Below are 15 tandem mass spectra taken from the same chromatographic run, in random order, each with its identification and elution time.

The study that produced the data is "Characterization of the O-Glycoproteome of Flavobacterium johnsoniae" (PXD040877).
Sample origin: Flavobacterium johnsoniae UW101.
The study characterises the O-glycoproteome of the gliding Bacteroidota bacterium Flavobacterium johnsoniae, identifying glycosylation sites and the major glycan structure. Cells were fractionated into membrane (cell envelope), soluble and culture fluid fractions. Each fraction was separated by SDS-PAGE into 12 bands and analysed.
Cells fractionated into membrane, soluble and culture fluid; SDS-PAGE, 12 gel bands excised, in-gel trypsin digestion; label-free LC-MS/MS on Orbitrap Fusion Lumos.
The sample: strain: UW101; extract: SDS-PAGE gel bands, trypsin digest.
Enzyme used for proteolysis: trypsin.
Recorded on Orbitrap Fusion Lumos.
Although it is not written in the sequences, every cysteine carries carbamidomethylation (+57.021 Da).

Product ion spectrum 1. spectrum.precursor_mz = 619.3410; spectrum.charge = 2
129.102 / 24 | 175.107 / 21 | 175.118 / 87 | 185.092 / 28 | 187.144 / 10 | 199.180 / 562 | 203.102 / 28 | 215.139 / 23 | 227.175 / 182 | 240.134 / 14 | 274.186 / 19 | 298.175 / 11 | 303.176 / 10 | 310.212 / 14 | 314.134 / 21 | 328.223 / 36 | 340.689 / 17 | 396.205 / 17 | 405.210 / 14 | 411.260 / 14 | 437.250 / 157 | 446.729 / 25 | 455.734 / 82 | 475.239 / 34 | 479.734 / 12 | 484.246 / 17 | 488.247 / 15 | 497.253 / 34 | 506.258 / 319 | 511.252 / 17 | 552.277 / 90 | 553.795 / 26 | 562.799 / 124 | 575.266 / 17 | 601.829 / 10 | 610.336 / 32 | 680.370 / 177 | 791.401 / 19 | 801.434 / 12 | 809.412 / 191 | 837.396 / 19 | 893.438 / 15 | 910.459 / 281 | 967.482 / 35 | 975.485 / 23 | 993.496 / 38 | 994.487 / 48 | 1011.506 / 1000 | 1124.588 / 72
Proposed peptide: IITTEKDYVR
Chance of being right: 0.99
Assignments: 175.107 int(TT-CO), 175.118 y1, 185.092 int(TT-H2O), 187.144 int(IT-CO), 199.180 a2, 203.102 int(TT), 215.139 int(IT), 227.175 b2, 274.186 y2, 310.212 b3-H2O, 328.223 b3, 340.689 y5 2+, 396.205 y6-H2O 2+, 405.210 y6 2+, 411.260 b4-H2O, 437.250 y3, 446.729 y7-H2O 2+, 455.734 y7 2+, 497.253 y8-H2O 2+, 506.258 y8 2+, 552.277 y4, 553.795 y9-H2O 2+, 562.799 y9 2+, 610.336 parent-H2O 2+, 680.370 y5, 791.401 y6-H2O, 801.434 b7, 809.412 y6, 893.438 y7-NH3, 910.459 y7, 993.496 y8-H2O, 994.487 y8-NH3, 1011.506 y8, 1124.588 y9
RT: 24.8 min

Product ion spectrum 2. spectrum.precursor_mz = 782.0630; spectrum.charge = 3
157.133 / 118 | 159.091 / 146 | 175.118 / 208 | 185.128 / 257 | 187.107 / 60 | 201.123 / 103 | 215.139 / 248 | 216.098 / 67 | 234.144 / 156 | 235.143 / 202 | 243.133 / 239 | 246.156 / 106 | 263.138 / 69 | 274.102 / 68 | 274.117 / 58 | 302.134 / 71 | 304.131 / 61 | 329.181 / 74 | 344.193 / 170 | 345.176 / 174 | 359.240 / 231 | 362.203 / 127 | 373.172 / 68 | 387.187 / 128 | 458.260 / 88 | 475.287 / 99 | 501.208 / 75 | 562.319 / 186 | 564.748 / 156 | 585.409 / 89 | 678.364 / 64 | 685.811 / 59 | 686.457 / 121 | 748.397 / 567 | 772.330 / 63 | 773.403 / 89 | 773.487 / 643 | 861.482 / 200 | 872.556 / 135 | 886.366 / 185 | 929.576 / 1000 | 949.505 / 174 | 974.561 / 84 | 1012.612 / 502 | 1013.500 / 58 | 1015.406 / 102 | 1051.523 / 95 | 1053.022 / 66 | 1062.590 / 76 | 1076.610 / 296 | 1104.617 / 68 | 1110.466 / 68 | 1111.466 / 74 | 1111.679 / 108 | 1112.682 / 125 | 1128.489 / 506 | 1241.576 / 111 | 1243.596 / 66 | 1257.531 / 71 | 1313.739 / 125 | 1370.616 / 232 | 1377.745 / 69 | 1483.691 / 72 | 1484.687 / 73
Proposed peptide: IENGQGREEDIELLWSIQSK
Chance of being right: 0.99
Assignments: 159.091 immonium W, 215.139 a2, 234.144 y2, 243.133 b2, 329.181 a3, 344.193 y3-H2O, 345.176 y3-NH3, 362.203 y3, 458.260 y4-NH3, 475.287 y4, 562.319 y5, 564.748 b10 2+, 685.811 b12 2+, 748.397 y6, 861.482 y7, 974.561 y8, 1051.523 y18 2+, 1111.466 b10-NH3, 1128.489 b10, 1241.576 b11, 1370.616 b12, 1483.691 b13, 1484.687 b13 M+1
RT: 42.7 min

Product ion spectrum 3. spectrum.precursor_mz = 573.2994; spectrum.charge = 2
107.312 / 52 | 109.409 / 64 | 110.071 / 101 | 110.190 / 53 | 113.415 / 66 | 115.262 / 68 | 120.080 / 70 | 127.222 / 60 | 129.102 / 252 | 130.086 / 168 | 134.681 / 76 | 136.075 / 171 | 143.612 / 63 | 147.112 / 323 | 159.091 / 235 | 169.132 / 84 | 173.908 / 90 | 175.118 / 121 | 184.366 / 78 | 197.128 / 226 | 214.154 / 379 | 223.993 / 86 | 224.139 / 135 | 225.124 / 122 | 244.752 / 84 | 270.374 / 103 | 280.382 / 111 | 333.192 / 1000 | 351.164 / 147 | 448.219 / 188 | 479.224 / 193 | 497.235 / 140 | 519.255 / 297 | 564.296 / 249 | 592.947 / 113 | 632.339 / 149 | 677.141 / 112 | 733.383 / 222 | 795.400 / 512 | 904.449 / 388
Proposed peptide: QLGNTIADWK
Chance of being right: 0.99
Assignments: 129.102 y1-H2O, 130.086 y1-NH3, 147.112 y1, 159.091 immonium W, 214.154 a2, 224.139 b2-H2O, 225.124 b2-NH3, 333.192 y2, 448.219 y3, 497.235 b5-NH3, 519.255 y4, 564.296 parent-H2O 2+, 632.339 y5, 733.383 y6, 795.400 b8-H2O, 904.449 y8
RT: 34.3 min

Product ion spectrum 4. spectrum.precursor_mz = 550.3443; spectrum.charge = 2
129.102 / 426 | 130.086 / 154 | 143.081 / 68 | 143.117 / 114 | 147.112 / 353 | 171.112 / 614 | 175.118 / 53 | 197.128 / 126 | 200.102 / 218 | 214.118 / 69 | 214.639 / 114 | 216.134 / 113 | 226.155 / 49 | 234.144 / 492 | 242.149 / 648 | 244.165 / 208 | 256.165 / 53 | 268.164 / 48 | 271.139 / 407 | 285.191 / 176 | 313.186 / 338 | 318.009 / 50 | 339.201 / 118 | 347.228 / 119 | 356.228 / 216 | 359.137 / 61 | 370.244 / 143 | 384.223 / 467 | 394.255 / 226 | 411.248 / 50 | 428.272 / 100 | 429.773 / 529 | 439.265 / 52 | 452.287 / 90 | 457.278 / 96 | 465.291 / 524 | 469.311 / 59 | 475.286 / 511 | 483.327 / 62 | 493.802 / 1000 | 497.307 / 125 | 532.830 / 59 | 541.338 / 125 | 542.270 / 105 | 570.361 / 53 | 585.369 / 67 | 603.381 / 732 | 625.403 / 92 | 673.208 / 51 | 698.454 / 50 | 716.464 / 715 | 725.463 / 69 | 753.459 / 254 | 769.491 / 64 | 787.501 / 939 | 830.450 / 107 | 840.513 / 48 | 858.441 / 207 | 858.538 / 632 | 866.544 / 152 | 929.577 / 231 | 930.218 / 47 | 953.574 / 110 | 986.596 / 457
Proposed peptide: LGAAAIKGALSK
Chance of being right: 0.99
Assignments: 129.102 y1-H2O, 130.086 y1-NH3, 143.081 int(AA), 143.117 a2, 147.112 y1, 171.112 b2, 200.102 int(GAA), 214.118 int(AAA), 216.134 y2-H2O, 234.144 y2, 242.149 b3, 256.165 int(AAI), 271.139 int(GAAA), 285.191 a4, 313.186 b4, 347.228 y3, 356.228 a5, 370.244 int(AIKG), 384.223 b5, 394.255 y8 2+, 429.773 y9 2+, 457.278 y5-H2O, 465.291 y10 2+, 469.311 a6, 475.286 y5, 493.802 y11 2+, 497.307 b6, 541.338 parent-H2O 2+, 585.369 y6-H2O, 603.381 y6, 625.403 b7, 698.454 y7-H2O, 716.464 y7, 725.463 a9, 753.459 b9, 769.491 y8-H2O, 787.501 y8, 858.538 y9, 866.544 b10, 929.577 y10, 953.574 b11, 986.596 y11
RT: 27.7 min

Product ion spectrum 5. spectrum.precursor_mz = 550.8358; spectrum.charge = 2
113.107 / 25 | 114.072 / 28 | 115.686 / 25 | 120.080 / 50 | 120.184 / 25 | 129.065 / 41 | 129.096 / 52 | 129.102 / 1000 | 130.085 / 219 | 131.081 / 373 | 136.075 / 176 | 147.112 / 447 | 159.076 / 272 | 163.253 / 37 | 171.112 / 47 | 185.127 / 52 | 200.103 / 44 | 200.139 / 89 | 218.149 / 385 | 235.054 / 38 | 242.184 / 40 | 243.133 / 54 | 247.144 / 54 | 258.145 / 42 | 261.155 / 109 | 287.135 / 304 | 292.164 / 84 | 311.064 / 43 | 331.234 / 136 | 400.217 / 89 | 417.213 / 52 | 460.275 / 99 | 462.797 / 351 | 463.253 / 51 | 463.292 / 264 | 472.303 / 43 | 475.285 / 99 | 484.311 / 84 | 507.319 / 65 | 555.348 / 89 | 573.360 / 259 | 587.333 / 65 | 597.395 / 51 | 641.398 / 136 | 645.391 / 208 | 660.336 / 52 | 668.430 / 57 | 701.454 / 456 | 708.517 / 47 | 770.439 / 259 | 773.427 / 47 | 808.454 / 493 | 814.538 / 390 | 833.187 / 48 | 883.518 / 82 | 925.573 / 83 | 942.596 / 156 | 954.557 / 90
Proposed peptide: SAQLKLEIAK
Chance of being right: 0.99
Assignments: 129.102 y1-H2O, 130.085 y1-NH3, 131.081 a2, 147.112 y1, 159.076 b2, 185.127 int(IA), 200.103 int(AQ), 200.139 y2-H2O, 218.149 y2, 242.184 int(LK), 243.133 int(LE), 287.135 b3, 331.234 y3, 400.217 b4, 460.275 y4, 462.797 y8-H2O 2+, 463.292 y8-NH3 2+, 484.311 int(LKLE), 507.319 y9 2+, 555.348 y5-H2O, 573.360 y5, 641.398 b6, 701.454 y6, 770.439 b7, 814.538 y7, 883.518 b8, 925.573 y8-NH3, 942.596 y8, 954.557 b9
Apparently also in the isolation window: YKYGITLGGK (2+), giving 261.155 y3, 292.164 b2, 475.285 y5, 645.391 y7, 808.454 y8
RT: 28.5 min

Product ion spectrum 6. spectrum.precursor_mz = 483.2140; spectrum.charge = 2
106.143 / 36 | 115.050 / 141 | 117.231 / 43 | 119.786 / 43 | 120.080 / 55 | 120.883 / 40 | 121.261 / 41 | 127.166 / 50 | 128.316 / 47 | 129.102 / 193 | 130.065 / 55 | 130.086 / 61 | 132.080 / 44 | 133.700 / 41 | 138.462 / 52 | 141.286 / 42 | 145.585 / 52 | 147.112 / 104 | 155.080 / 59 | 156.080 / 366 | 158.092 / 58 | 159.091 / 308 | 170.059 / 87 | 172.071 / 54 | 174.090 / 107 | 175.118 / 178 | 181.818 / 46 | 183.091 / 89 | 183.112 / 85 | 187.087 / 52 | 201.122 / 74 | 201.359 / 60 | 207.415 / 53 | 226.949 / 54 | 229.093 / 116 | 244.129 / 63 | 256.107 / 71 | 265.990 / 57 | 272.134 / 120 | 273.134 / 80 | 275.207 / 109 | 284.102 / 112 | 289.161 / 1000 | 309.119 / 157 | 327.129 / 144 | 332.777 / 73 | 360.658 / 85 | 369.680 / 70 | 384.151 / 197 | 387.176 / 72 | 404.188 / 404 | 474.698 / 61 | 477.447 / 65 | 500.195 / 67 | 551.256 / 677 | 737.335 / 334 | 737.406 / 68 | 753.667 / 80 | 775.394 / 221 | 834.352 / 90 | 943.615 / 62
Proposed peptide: GGNWFDNR
Chance of being right: 0.99
Assignments: 115.050 b2, 120.080 immonium F, 158.092 y1-NH3, 159.091 immonium W, 172.071 int(GN), 175.118 y1, 229.093 b3, 272.134 y2-NH3, 289.161 y2, 360.658 y5-NH3 2+, 404.188 y3, 474.698 parent-NH3 2+, 551.256 y4, 737.335 y5, 834.352 y6-NH3
RT: 30.7 min

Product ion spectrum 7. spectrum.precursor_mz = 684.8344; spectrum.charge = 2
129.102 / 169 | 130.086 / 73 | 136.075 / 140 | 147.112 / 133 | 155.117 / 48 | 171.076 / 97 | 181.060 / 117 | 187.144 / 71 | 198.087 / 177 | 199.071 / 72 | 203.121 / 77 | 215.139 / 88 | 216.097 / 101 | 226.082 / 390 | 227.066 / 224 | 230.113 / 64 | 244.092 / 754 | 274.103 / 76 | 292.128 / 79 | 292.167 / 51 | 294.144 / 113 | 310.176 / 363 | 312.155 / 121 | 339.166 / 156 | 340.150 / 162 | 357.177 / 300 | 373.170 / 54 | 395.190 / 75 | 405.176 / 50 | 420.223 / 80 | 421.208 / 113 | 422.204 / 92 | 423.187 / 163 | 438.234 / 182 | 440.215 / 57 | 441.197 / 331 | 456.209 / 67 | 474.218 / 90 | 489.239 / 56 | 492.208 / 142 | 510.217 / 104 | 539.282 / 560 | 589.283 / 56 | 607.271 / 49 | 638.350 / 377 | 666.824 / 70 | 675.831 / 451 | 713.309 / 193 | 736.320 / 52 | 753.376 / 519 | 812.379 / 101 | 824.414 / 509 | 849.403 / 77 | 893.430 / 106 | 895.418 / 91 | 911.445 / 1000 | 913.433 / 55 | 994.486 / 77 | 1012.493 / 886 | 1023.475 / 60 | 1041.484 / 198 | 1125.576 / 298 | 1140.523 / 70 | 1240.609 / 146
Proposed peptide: QDLTSADVTQYK
Chance of being right: 0.99
Assignments: 129.102 y1-H2O, 130.086 y1-NH3, 136.075 immonium Y, 147.112 y1, 187.144 int(LT-CO), 215.139 int(LT), 216.097 a2, 226.082 b2-H2O, 227.066 b2-NH3, 230.113 int(TQ), 244.092 b2, 274.103 int(SAD), 292.128 int(QY), 292.167 y2-H2O, 310.176 y2, 339.166 b3-H2O, 340.150 b3-NH3, 357.177 b3, 373.170 int(SADV), 420.223 y3-H2O, 421.208 y3-NH3, 438.234 y3, 440.215 b4-H2O, 441.197 b4-NH3, 539.282 y4, 638.350 y5, 675.831 parent-H2O 2+, 713.309 b7-H2O, 753.376 y6, 812.379 b8-H2O, 824.414 y7, 893.430 y8-H2O, 911.445 y8, 913.433 b9-H2O, 994.486 y9-H2O, 1012.493 y9, 1041.484 b10-H2O, 1125.576 y10, 1240.609 y11
Apparently also in the isolation window: VMYQLM(ox)SPEEK (2+), giving 589.283 y5, 736.320 y6, 849.403 y7, 1140.523 y9
RT: 31.1 min

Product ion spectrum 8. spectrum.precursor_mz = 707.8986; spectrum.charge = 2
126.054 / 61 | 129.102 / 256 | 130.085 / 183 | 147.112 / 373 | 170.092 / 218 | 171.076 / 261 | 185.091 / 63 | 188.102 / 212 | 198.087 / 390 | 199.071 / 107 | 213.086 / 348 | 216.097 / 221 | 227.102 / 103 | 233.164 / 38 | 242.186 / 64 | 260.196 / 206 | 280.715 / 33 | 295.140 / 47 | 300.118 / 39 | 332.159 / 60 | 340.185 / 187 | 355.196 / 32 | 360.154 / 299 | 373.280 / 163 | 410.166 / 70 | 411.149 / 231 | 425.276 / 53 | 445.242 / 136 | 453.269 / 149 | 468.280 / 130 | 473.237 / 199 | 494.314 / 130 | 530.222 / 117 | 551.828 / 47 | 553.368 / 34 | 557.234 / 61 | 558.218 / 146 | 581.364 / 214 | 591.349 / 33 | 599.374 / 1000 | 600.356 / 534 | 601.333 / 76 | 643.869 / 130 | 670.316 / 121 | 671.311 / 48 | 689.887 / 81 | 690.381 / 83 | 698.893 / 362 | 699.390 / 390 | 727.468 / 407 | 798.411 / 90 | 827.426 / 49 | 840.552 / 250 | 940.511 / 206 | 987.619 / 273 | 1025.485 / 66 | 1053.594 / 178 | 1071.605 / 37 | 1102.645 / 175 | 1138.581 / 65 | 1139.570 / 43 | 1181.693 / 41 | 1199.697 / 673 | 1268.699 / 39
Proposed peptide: QSPDFLKPELLK
Chance of being right: 0.99
Assignments: 129.102 y1-H2O, 130.085 y1-NH3, 147.112 y1, 185.091 int(SP), 188.102 a2, 198.087 b2-H2O, 199.071 b2-NH3, 213.086 int(PD), 216.097 b2, 227.102 int(PE), 242.186 y2-H2O, 260.196 y2, 295.140 b3-H2O, 300.118 int(SPD), 340.185 int(PEL), 355.196 int(KPE), 360.154 int(PDF), 373.280 y3, 410.166 b4-H2O, 411.149 b4-NH3, 453.269 int(PELL), 468.280 int(LKPE), 473.237 int(PDFL), 494.314 y8 2+, 551.828 y9 2+, 557.234 b5-H2O, 558.218 b5-NH3, 581.364 y5-H2O, 591.349 y10-H2O 2+, 599.374 y5, 600.356 y10 2+, 601.333 int(PDFLK), 643.869 y11 2+, 670.316 b6-H2O, 698.893 parent-H2O 2+, 699.390 parent-NH3 2+, 727.468 y6, 798.411 b7-H2O, 840.552 y7, 987.619 y8, 1025.485 b9-NH3, 1102.645 y9, 1138.581 b10-NH3, 1181.693 y10-H2O, 1199.697 y10
RT: 37.1 min

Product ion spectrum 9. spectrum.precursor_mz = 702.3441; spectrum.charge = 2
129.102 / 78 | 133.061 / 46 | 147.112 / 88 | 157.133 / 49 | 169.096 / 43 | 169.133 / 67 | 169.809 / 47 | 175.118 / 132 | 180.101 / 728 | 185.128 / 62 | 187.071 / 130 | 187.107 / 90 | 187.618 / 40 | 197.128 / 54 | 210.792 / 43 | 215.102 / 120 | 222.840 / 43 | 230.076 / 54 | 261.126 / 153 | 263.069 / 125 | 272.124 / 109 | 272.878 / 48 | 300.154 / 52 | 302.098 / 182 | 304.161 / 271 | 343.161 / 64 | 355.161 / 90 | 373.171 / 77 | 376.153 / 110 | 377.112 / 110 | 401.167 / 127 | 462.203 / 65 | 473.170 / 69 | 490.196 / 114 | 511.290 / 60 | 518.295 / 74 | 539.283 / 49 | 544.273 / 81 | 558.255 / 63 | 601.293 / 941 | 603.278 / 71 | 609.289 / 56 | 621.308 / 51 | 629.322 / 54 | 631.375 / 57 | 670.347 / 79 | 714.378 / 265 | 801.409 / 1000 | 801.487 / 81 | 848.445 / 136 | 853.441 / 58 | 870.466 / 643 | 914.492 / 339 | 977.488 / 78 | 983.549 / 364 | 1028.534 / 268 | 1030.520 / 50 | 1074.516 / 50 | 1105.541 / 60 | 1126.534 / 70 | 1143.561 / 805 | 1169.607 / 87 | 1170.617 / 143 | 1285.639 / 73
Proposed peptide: LM(ox)DNLSLPAEER
Chance of being right: 0.99
Assignments: 169.096 int(PA), 175.118 y1, 197.128 b2-CH4SO, 230.076 int(DN), 261.126 b2, 263.069 int(M(ox)D), 304.161 y2, 343.161 int(DNL), 376.153 b3, 377.112 int(M(ox)DN), 462.203 a4, 473.170 b4-NH3, 490.196 b4, 539.283 b5-CH4SO, 601.293 y5, 603.278 b5, 670.347 parent-CH4SO 2+, 714.378 y6, 801.409 y7, 914.492 y8, 1028.534 y9, 1126.534 y10-NH3, 1143.561 y10
RT: 34.2 min

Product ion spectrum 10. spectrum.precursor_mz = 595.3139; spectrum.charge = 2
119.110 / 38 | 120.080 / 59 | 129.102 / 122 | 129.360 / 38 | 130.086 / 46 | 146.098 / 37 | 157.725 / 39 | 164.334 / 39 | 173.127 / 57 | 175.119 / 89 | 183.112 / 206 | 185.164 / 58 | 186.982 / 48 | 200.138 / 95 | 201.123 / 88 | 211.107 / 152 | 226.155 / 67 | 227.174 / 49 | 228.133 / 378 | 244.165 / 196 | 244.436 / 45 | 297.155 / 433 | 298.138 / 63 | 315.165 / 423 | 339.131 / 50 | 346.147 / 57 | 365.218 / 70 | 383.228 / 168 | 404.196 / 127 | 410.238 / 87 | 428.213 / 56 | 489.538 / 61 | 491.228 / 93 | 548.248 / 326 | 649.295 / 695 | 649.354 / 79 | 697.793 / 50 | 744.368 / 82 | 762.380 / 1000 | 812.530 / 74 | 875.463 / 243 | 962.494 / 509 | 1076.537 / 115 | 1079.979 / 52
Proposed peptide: LNSILTGSCPK
Chance of being right: 0.99
Assignments: 129.102 y1-H2O, 130.086 y1-NH3, 173.127 int(SI-CO), 183.112 int(SI-H2O), 200.138 a2, 201.123 int(SI), 211.107 b2-NH3, 226.155 y2-H2O, 227.174 int(IL), 228.133 b2, 244.165 y2, 297.155 b3-H2O, 298.138 b3-NH3, 315.165 b3, 404.196 y3, 410.238 b4-H2O, 491.228 y4, 548.248 y5, 649.295 y6, 744.368 y7-H2O, 762.380 y7, 875.463 y8, 962.494 y9, 1076.537 y10
RT: 30.2 min

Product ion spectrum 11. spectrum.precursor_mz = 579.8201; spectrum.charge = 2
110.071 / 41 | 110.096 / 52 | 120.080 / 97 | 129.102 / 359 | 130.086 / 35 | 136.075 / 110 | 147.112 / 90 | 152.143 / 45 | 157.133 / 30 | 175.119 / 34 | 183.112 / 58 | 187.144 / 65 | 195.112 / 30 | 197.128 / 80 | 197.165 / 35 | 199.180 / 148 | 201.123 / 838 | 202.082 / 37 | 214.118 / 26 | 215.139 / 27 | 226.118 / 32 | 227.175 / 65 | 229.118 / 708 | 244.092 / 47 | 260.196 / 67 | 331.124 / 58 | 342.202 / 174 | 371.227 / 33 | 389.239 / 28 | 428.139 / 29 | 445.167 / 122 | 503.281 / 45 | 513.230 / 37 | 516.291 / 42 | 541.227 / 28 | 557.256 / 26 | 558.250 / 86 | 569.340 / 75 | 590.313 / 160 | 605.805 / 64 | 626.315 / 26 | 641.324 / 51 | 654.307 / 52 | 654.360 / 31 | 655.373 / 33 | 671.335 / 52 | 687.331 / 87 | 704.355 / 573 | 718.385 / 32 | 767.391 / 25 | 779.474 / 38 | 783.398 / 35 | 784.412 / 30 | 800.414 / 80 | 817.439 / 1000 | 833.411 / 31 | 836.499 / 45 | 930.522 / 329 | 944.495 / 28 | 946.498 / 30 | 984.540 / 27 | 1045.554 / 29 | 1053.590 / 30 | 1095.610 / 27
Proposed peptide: DLILNSNEIK
Chance of being right: 0.99
Assignments: 129.102 y1-H2O, 130.086 y1-NH3, 147.112 y1, 199.180 int(LI-CO), 201.123 a2, 202.082 int(NS), 227.175 int(LI), 229.118 b2, 244.092 int(NE), 260.196 y2, 331.124 int(SNE), 342.202 b3, 371.227 y3-H2O, 389.239 y3, 445.167 int(NSNE), 503.281 y4, 590.313 y5, 687.331 y6-NH3, 704.355 y6, 800.414 y7-NH3, 817.439 y7, 930.522 y8
RT: 37.6 min

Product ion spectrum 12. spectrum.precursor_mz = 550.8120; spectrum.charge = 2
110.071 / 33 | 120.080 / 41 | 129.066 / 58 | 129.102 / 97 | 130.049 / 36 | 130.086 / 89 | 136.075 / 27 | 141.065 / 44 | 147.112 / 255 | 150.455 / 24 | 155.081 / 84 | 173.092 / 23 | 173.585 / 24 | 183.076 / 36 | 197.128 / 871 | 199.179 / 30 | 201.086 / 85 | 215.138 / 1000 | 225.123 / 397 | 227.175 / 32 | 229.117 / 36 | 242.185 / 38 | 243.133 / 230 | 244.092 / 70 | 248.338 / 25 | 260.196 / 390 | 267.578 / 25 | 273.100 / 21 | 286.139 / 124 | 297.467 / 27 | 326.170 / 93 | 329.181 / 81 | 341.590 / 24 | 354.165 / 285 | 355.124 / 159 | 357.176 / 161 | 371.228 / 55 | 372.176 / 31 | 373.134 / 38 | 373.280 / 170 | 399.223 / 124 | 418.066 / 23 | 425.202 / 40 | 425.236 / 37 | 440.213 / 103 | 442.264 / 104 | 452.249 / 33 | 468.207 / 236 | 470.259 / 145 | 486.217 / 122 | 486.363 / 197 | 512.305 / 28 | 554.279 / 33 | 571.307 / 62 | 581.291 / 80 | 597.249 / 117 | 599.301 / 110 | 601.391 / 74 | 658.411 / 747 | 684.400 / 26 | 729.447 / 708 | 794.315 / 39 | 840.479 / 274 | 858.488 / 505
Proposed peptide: ELEAGDLILK
Chance of being right: 0.99
Assignments: 129.066 int(AG), 129.102 y1-H2O, 130.086 y1-NH3, 147.112 y1, 173.092 int(EA-CO), 183.076 int(EA-H2O), 199.179 int(LI-CO), 201.086 int(EA), 215.138 a2, 225.123 b2-H2O, 227.175 int(LI), 229.117 int(DL), 242.185 y2-H2O, 243.133 b2, 244.092 int(AGD), 260.196 y2, 286.139 int(GDL), 354.165 b3-H2O, 357.176 int(AGDL), 372.176 b3, 373.134 int(EAGD), 373.280 y3, 399.223 int(GDLI), 425.202 b4-H2O, 486.363 y4, 597.249 b6-H2O, 601.391 y5, 658.411 y6, 729.447 y7, 840.479 y8-H2O, 858.488 y8
RT: 40.5 min

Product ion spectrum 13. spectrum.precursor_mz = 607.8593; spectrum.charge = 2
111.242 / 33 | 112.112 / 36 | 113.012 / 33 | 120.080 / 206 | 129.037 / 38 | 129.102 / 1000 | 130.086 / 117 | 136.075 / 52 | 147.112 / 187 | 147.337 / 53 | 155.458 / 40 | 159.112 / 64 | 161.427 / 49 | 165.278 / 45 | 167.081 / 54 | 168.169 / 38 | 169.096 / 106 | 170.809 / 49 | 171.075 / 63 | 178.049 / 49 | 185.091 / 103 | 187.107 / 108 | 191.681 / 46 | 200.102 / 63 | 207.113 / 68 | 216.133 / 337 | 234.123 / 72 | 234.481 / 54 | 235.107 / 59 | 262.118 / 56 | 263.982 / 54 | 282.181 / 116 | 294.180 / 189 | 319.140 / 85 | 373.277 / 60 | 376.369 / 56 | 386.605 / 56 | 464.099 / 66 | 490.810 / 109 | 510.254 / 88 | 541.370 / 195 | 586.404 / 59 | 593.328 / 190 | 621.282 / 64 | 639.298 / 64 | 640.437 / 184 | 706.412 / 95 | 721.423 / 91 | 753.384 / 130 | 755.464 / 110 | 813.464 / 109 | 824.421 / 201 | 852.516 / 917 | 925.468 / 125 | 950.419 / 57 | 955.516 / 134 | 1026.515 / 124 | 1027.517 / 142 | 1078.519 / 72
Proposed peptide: FSKPDVPALIK
Chance of being right: 0.99
Assignments: 120.080 immonium F, 129.102 y1-H2O, 130.086 y1-NH3, 147.112 y1, 207.113 a2, 235.107 b2, 282.181 int(PAL), 373.277 y3, 490.810 y9 2+, 541.370 y5, 593.328 int(PDVPAL), 640.437 y6, 753.384 b7-H2O, 755.464 y7, 824.421 b8-H2O, 852.516 y8, 955.516 b9
RT: 33.7 min

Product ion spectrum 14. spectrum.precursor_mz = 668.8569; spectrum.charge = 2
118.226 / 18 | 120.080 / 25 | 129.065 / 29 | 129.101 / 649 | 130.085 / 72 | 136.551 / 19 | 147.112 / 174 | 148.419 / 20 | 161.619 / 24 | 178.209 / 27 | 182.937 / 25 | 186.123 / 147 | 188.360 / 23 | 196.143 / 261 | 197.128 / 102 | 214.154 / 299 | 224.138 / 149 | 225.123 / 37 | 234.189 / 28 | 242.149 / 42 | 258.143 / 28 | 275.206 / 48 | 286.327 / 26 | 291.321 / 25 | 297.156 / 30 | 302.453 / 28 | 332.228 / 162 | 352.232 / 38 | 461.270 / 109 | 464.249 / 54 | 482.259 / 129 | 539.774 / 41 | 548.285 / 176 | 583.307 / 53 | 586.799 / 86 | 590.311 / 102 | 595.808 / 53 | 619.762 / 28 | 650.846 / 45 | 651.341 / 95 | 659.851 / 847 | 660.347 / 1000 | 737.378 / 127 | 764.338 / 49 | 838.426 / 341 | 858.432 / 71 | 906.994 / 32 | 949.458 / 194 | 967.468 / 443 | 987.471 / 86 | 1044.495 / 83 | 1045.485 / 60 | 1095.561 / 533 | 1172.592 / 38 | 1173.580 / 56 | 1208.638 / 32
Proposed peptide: QIKETFEEGKK
Chance of being right: 0.99
Assignments: 120.080 immonium F, 129.101 y1-H2O, 130.085 y1-NH3, 147.112 y1, 186.123 int(GK), 214.154 a2, 224.138 b2-H2O, 225.123 b2-NH3, 242.149 b2, 258.143 int(KE), 275.206 y2, 332.228 y3, 352.232 b3-H2O, 461.270 y4, 482.259 b4-NH3, 539.774 y9-NH3 2+, 548.285 y9 2+, 583.307 b5-NH3, 586.799 b10-H2O 2+, 590.311 y5, 595.808 b10 2+, 659.851 parent-H2O 2+, 660.347 parent-NH3 2+, 737.378 y6, 838.426 y7, 858.432 b7-H2O, 949.458 y8-H2O, 967.468 y8, 987.471 b8-H2O, 1044.495 b9-H2O, 1045.485 b9-NH3, 1095.561 y9, 1172.592 b10-H2O, 1173.580 b10-NH3, 1208.638 y10
RT: 20.5 min

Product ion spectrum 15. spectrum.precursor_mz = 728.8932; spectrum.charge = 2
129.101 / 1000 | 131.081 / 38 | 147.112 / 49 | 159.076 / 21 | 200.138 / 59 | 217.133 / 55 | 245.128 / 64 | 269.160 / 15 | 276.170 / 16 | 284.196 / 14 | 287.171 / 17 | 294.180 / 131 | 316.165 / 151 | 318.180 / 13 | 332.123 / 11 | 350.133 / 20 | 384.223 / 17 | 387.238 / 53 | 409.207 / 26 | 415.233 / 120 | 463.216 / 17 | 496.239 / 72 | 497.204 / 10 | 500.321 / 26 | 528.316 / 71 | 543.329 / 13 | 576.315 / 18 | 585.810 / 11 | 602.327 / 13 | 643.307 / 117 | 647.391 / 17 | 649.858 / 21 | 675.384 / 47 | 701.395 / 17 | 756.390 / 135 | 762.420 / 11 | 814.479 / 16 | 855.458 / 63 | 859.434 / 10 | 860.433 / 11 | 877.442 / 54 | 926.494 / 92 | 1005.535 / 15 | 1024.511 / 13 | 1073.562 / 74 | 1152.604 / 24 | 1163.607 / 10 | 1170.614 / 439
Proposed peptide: SAKPFAVLFSDFK
Chance of being right: 0.99
Assignments: 129.101 y1-H2O, 131.081 a2, 147.112 y1, 159.076 b2, 200.138 int(AK), 217.133 int(PF-CO), 245.128 int(PF), 269.160 b3-H2O, 276.170 y2-H2O, 284.196 int(AVL), 287.171 b3, 294.180 y2, 316.165 int(PFA), 318.180 int(FAV), 332.123 int(FSD-H2O), 350.133 int(FSD), 384.223 b4, 409.207 y3, 415.233 int(PFAV), 463.216 int(LFSD), 496.239 y4, 497.204 int(FSDF), 528.316 int(PFAVL), 585.810 y10 2+, 602.327 b6, 643.307 y5, 649.858 y11 2+, 675.384 int(PFAVLF), 701.395 b7, 756.390 y6, 814.479 b8, 855.458 y7, 926.494 y8, 1073.562 y9, 1152.604 y10-H2O, 1163.607 b11, 1170.614 y10
RT: 42.8 min